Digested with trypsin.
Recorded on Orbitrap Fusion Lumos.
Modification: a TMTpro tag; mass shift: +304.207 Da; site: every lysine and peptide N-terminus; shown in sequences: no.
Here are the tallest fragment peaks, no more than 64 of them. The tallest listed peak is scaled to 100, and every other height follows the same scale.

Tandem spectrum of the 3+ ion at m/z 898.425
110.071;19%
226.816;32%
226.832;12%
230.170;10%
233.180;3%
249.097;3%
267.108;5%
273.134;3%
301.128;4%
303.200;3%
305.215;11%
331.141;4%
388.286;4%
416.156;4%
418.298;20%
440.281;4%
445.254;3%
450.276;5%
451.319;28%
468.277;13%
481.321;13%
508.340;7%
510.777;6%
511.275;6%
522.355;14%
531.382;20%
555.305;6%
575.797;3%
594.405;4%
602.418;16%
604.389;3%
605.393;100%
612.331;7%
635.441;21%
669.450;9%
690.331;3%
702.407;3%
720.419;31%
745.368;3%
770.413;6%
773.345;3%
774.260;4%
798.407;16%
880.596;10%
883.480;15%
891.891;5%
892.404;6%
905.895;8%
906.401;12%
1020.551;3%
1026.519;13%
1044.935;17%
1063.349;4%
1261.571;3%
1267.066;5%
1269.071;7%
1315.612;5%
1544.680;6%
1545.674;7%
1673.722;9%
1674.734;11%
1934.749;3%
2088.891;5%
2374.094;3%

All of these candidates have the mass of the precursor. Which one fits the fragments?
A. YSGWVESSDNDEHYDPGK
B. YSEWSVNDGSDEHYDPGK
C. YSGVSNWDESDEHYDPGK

A

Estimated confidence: 99%
Peak identities: 605.393 -> y3; 720.419 -> y4; 451.319 -> y1; 110.071 -> imm(H); 1044.935 -> b15++; 798.407 -> b4; 883.480 -> y5; 468.277 -> b1; 1026.519 -> b6; 906.401 -> b13++ isotope; 305.215 -> intact tag; 1674.734 -> b12 isotope; 1673.722 -> b12; 905.895 -> b13++; 1545.674 -> b11 isotope; 612.331 -> b3; 508.340 -> y2; 770.413 -> a4; 555.305 -> b2; 1544.680 -> b11; 511.275 -> y6++ isotope; 510.777 -> y6++; 267.108 -> internal EH; 1315.612 -> b9; 2088.891 -> b15; 301.128 -> internal HY; 440.281 -> a1; 416.156 -> internal HYD; 331.141 -> internal SGW; 1020.551 -> y6; 249.097 -> internal EH-H2O; 702.407 -> y4-H2O; 303.200 -> y3++; 273.134 -> internal HY-CO